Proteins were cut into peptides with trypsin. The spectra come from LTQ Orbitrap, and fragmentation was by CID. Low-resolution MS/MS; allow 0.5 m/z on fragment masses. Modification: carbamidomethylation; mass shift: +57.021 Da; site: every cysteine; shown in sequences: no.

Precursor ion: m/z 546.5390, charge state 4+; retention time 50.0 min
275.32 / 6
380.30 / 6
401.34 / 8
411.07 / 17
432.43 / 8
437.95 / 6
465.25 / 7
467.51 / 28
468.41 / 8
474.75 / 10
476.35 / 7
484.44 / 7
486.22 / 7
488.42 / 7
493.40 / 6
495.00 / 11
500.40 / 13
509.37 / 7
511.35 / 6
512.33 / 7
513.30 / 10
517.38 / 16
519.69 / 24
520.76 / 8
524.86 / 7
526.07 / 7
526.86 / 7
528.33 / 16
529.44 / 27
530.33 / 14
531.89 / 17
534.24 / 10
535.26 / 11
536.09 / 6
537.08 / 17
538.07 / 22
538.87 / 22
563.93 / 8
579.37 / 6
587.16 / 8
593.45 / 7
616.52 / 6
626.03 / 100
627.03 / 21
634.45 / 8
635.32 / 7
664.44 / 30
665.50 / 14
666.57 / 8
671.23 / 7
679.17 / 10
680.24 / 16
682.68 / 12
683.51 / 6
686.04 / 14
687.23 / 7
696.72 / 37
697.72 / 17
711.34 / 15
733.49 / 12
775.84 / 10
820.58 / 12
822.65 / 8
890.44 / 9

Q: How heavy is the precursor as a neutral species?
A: 2182.127 Da, which is the difference m/z − 1.00728 multiplied by 4.

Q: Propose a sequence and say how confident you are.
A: [Gln->pyro-Glu]-QRPEGIKPVFDLGETEEKK (99%)

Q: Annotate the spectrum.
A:
- 275.32: y2
- 432.43: y11(3+)
- 467.51: y8(2+)
- 495.00: b9(2+)
- 524.86: y9(2+)
- 534.24: b5-17
- 626.03: b11(2+)
- 634.45: y5
- 664.44: b6
- 665.50: b6 isotope
- 682.68: b12(2+)
- 696.72: y12(2+)
- 711.34: b13(2+)
- 775.84: b14(2+)
- 820.58: y7
- 890.44: b16(2+)

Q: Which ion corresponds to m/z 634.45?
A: m/z 634.45 corresponds to y5, i.e. the last 5 residues (TEEKK), charge 1+.

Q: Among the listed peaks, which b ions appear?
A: b6, b9, b11, b12, b13, b14 and b16.

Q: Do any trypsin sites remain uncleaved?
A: Number missed: 1, directly after K18.

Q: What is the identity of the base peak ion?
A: At m/z 626.03 the ion is b11(2+), which denotes the first 11 residues (QRPEGIKPVFD), charge 2+.